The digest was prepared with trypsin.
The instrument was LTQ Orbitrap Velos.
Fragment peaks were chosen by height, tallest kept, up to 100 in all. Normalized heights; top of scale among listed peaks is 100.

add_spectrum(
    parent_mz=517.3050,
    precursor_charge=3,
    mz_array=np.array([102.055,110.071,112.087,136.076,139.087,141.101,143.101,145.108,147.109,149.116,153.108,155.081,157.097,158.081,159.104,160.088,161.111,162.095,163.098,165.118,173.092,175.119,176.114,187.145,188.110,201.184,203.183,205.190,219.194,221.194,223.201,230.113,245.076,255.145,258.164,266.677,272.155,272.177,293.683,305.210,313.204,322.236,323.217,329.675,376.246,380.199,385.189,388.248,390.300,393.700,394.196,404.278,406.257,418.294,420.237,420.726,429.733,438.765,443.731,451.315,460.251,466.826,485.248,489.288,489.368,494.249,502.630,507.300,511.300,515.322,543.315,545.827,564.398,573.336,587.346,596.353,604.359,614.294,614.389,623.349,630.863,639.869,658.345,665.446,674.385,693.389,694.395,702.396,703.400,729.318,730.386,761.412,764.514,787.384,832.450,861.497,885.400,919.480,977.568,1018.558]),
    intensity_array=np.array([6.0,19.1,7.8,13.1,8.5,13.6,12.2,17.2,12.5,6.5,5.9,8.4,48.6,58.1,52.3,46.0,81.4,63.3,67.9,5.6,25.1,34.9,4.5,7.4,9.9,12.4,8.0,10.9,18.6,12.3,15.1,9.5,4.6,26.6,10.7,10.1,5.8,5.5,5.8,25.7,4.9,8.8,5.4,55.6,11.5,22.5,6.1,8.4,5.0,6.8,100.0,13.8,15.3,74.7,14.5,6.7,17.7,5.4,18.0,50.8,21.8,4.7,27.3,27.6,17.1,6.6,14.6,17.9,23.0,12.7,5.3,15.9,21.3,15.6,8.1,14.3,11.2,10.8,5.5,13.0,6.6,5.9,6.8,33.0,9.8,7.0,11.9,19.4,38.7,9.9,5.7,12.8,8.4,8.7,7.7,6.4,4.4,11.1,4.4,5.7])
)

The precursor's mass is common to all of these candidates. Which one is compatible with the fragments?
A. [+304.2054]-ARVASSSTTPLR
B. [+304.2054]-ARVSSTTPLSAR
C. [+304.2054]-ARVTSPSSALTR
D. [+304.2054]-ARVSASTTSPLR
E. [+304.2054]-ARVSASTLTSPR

E: [+304.2054]-ARVSASTLTSPR.

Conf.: 99%
Assigned peaks:
imm(R-NH3) 112.087
y1 175.119
y2-NH3 255.145
b2-NH3^2 258.164
b2^2 266.677
y2 272.177
tag ion 305.210
b1 376.246
b6^2 438.765
y4 460.251
b7^2 489.288
parent-H2O^3 511.300
b2-NH3 515.322
b8^2 545.827
y5 573.336
b9-H2O^2 587.346
b9^2 596.353
b3-NH3 614.389
b10-H2O^2 630.863
b10^2 639.869
y6 674.385
y7 761.412
y8 832.450
y9 919.480
b7 977.568
y10 1018.558